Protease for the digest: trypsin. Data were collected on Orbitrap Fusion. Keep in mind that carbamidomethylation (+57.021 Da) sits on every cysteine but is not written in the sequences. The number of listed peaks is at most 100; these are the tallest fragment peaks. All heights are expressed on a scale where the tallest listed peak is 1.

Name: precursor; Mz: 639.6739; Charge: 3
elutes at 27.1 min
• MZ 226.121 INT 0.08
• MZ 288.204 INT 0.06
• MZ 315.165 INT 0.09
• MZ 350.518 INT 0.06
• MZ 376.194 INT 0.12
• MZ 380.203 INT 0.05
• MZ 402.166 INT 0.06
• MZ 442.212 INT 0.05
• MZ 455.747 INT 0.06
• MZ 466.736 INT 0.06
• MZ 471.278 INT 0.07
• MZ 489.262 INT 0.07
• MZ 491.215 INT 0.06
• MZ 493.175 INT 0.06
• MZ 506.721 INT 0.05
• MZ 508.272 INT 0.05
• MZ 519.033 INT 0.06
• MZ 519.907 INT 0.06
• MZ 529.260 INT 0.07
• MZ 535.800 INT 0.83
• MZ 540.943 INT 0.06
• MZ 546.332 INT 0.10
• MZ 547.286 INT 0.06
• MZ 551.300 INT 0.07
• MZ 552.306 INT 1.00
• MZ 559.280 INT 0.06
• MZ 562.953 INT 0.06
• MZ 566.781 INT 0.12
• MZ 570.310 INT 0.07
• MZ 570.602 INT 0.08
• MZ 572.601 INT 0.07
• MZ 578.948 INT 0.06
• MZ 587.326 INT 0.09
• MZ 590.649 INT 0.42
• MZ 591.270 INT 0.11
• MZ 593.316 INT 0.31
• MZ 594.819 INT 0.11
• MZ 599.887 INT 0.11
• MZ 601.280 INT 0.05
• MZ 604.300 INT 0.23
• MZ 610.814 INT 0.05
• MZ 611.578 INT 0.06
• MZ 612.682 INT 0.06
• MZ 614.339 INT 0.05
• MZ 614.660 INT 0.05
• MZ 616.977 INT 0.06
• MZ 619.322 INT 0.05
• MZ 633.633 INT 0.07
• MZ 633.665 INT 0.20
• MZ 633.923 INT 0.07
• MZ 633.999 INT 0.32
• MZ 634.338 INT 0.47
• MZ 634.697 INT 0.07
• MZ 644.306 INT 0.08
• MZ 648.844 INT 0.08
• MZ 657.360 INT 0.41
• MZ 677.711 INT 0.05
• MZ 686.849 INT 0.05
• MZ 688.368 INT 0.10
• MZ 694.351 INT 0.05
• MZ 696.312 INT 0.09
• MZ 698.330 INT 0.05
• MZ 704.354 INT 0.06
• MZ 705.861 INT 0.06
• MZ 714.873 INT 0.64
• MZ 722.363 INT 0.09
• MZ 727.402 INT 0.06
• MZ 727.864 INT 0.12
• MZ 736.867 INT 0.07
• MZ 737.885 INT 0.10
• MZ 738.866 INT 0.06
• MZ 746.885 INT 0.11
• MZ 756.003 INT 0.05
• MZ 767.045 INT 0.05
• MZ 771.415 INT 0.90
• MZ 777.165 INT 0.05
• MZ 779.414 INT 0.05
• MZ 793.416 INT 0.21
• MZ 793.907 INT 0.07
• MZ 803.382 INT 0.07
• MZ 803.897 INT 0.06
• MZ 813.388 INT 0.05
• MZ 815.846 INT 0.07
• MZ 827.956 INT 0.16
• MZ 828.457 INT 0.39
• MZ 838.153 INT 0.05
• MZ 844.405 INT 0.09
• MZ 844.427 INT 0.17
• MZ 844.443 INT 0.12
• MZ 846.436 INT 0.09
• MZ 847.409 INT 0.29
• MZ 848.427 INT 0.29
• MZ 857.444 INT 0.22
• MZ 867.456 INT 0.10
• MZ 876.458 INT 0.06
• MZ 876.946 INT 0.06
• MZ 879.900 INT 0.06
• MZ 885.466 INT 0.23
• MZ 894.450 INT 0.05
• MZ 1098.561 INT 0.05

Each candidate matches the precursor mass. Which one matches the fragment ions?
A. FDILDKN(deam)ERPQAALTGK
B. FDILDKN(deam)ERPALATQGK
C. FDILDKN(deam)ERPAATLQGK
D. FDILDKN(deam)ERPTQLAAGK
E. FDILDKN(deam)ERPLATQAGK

C - FDILDKN(deam)ERPAATLQGK. Match counts for b and y ions: 14 for A, 15 for B, 17 for C, 14 for D and 14 for E.

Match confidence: 99%
Ions assigned:
y(3)-NH3: 315.165
b(3): 376.194
y(9)^2+: 471.278
b(4): 489.262
y(10)^2+: 535.800
y(5): 546.332
y(15)^3+: 552.306
b(9)^2+: 566.781
y(16)^3+: 590.649
y(11)^2+: 593.316
b(5): 604.300
prec-H2O^3+: 633.665
prec-NH3^3+: 633.999
prec-NH3^3+ iso1: 634.338
y(12)-NH3^2+: 648.844
y(12)^2+: 657.360
y(13)-H2O^2+: 705.861
y(13)^2+: 714.873
b(13)-H2O^2+: 727.864
b(13)^2+: 736.867
y(14)^2+: 771.415
b(14)^2+: 793.416
y(15)^2+: 827.956
b(7): 847.409
b(15)-H2O^2+: 848.427
b(15)^2+: 857.444
y(16)-H2O^2+: 876.458
b(16)-H2O^2+: 876.946
y(16)^2+: 885.466